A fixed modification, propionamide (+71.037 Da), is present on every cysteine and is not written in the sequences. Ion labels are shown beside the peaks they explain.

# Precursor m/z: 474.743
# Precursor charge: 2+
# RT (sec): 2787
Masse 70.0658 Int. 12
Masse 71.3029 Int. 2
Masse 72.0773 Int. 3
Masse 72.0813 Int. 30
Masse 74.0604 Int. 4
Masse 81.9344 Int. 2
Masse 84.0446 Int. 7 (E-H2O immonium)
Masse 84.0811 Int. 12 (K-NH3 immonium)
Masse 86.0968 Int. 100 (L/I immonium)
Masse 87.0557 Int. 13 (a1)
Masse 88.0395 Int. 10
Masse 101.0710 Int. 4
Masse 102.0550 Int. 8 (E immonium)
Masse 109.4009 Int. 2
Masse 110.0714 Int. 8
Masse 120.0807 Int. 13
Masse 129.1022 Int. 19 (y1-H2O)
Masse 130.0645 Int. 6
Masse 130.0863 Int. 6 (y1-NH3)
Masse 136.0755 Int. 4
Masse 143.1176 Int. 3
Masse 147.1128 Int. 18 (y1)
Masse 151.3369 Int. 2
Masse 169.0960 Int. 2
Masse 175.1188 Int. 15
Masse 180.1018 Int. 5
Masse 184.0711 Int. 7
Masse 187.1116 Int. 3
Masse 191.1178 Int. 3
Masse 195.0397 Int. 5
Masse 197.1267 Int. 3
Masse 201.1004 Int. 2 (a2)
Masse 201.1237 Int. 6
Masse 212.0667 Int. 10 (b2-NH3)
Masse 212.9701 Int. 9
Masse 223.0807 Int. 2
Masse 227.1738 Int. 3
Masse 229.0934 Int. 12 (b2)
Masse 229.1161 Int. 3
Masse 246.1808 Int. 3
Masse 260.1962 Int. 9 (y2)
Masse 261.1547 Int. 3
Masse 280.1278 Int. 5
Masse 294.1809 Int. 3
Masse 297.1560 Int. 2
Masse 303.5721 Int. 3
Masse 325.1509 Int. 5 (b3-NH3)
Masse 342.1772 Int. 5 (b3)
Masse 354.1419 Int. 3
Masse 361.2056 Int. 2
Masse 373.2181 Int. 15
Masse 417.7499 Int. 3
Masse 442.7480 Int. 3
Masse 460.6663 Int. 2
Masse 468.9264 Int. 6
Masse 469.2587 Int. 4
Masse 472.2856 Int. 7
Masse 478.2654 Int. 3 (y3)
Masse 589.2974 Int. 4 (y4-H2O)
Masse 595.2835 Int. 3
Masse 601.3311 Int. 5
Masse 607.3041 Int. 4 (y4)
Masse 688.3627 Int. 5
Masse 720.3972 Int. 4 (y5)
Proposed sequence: NNIEW[Dioxidation]LK [probable, 90%]
Mods: dioxidation on W5; Calculated mass: 947.4712 Da; Intensity explained: 49%; Bond coverage: 5 of 6; Taxon: Bos taurus; Measured neutral mass: 947.471 Da; Order not fixed by the main ion series: none

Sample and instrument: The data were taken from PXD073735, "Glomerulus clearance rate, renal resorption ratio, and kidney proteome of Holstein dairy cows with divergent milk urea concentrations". Species of origin: Bos taurus. Sample conditions: strain: German Holstein; material: kidney cortex and medulla; medium: total mixed ration, 15% crude protein. Protein cleavage by trypsin. The experiment used Q Exactive HF as its mass spectrometer.